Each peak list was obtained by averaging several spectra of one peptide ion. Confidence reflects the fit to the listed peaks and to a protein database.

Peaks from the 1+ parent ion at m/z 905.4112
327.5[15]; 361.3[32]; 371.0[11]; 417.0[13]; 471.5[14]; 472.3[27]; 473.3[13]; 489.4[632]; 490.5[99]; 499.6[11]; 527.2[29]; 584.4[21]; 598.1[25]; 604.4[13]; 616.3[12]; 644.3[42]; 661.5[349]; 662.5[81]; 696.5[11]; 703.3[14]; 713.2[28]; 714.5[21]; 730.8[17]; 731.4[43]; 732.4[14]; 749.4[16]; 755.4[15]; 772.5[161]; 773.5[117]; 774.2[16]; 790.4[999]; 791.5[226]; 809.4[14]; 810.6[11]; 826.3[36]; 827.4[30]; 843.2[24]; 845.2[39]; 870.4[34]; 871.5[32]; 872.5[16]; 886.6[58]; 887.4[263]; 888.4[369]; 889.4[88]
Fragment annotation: 489.4 = y3 | 490.5 = y3 isotope | 661.5 = y5 | 662.5 = y5 isotope | 731.4 = b6 | 732.4 = b6 isotope | 772.5 = y6-H2O | 790.4 = y6 | 791.5 = y6 isotope | 887.4 = p-H2O | 888.4 = p-NH3
Likeliest peptide: DEGDKWR
ID confidence: confident
Other candidates: none found
Elemental formula: C38H56N12O14
Calculated monoisotopic mass: 904.4039 Da
Share of listed intensity explained: 78%
Bonds covered: 4 of 6
Order not fixed by the main ion series: G3-D4, K5-W6

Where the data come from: The sample comes from Homo sapiens. Fragmentation used: CID. Expect fragment mass errors of up to 0.5 m/z.